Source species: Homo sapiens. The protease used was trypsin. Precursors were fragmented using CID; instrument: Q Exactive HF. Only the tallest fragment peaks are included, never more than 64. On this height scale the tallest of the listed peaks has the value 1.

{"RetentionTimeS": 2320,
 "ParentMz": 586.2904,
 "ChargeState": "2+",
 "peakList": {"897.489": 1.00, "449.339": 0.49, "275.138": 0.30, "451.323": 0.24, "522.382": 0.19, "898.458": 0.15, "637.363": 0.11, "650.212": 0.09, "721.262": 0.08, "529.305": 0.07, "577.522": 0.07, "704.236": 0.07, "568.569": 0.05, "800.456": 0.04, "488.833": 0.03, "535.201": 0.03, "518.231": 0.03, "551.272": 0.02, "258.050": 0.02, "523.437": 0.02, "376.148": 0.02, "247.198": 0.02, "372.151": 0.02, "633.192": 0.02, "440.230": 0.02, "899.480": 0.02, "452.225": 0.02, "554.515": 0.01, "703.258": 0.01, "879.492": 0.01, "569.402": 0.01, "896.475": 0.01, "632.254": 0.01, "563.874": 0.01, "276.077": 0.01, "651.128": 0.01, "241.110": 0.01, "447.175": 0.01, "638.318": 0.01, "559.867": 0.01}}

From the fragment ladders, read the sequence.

A precursor at m/z 586.2904 with charge 2+ means a neutral mass of 1170.566 Da.

y series, C-terminal residue first, counted from water plus a proton (19.018):
y1 451.323: +432.305 = K(+304.21)
y? 800.456: +349.133 = a gap, perhaps W + Y
y? 897.489: +97.033 = P
MH+ minus the last y ion: 274.08 = a gap, perhaps C(+57.02) + N

b ions: N-terminus first, starting mass one proton (1.007):
b? 535.201: +534.194 = a gap, left open
b? 650.212: +115.011 = D
b? 721.262: +71.050 = A
Gap from the last b ion to MH+ - H2O: 432.30 = K(+304.21)

b 535.201 plus y 800.456 differs from the neutral mass plus two protons by 163.08 = Y

That gives <274.08>PYDAK[TMTpro]; these steps do not settle the rest.

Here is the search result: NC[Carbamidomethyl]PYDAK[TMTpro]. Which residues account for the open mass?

The gap of 274.08 is NC[Carbamidomethyl], calculated 274.074.
The whole peptide comes to 1170.566 Da, against 1170.566 measured.

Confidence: 0.99
Interpreted peaks:
258.050,b2-NH3
376.148,int. PYD
451.323,y1
535.201,b4
633.192,b5-NH3
637.363,y3
650.212,b5
703.258,b6-H2O
704.236,b6-NH3
721.262,b6
800.456,y4
879.492,y5-H2O
897.489,y5